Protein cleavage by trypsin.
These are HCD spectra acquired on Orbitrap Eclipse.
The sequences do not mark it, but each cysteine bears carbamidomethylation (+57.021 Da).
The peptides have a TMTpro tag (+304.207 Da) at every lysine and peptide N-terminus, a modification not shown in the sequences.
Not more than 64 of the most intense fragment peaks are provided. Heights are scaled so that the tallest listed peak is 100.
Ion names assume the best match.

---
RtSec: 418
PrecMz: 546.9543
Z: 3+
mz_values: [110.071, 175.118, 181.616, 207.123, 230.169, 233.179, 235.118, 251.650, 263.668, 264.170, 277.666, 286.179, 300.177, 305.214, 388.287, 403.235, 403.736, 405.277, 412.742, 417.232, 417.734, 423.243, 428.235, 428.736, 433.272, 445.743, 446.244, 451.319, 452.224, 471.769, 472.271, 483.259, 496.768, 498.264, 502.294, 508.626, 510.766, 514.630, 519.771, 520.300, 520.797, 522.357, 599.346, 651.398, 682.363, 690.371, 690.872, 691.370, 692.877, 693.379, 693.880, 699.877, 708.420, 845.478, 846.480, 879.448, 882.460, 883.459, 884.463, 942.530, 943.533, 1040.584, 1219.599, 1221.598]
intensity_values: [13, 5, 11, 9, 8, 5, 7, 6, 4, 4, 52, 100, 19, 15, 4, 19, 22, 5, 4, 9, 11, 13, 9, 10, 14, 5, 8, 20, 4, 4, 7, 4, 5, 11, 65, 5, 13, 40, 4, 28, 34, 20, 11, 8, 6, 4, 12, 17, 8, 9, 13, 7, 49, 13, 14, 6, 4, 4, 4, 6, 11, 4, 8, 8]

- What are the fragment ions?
  m/z 110.071: Imm-H
m/z 305.214: whole tag
m/z 405.277: a1
m/z 417.232: b5-H3PO4^2
m/z 423.243: y5^2
m/z 433.272: b1
m/z 445.743: b6-H3PO4^2
m/z 451.319: y1
m/z 471.769: y6^2
m/z 502.294: b2-H3PO4
m/z 520.300: y7^2
m/z 520.797: y7^2 isotope
m/z 522.357: y2
m/z 599.346: b3-H3PO4
m/z 651.398: y3
m/z 708.420: y4
m/z 845.478: y5
m/z 942.530: y6

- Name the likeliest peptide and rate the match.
  QS[+79.9663]PPHGEAK
P(correct): 99%

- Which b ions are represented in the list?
  b1.